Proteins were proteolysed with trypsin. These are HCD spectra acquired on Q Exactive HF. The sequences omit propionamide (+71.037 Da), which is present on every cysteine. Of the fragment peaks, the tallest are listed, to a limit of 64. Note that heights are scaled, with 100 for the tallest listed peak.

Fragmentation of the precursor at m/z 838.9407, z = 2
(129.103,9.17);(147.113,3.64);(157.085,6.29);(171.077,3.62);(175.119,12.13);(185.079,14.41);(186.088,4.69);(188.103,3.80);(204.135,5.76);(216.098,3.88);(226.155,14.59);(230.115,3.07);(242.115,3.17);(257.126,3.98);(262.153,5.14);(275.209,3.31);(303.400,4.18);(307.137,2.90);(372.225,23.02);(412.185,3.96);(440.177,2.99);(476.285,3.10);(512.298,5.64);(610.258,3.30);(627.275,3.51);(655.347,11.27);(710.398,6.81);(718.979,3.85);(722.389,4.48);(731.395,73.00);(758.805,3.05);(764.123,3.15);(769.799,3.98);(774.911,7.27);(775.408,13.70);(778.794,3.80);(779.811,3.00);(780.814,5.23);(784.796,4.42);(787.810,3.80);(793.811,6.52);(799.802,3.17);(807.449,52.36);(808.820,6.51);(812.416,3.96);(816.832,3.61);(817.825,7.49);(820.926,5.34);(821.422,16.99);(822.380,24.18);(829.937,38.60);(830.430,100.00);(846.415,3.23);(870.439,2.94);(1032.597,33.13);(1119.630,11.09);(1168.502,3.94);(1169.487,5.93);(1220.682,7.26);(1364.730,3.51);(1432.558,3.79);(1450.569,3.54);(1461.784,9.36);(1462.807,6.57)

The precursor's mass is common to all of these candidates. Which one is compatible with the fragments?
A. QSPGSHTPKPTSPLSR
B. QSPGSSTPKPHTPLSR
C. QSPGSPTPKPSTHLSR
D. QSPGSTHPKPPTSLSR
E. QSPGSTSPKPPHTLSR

E, peptide QSPGSTSPKPPHTLSR. Matched b and y ions by option: 8 for A, 12 for B, 9 for C, 9 for D and 14 for E.

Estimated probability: 0.99
Identified fragments: y1 = 175.119, a2 = 188.103, b2 = 216.098, PK internal = 226.155, SPG internal = 242.115, y2 = 262.153, b5-NH3 = 440.177, y4 = 476.285, b7-H2O = 627.275, y6 = 710.398, y14-H2O(2+) = 722.389, y14(2+) = 731.395, y15(2+) = 774.911, y7 = 807.449, p-H2O(2+) = 829.937, p-NH3(2+) = 830.430, b9 = 870.439, y9 = 1032.597, y10 = 1119.630, y11 = 1220.682, y13 = 1364.730, y14 = 1461.784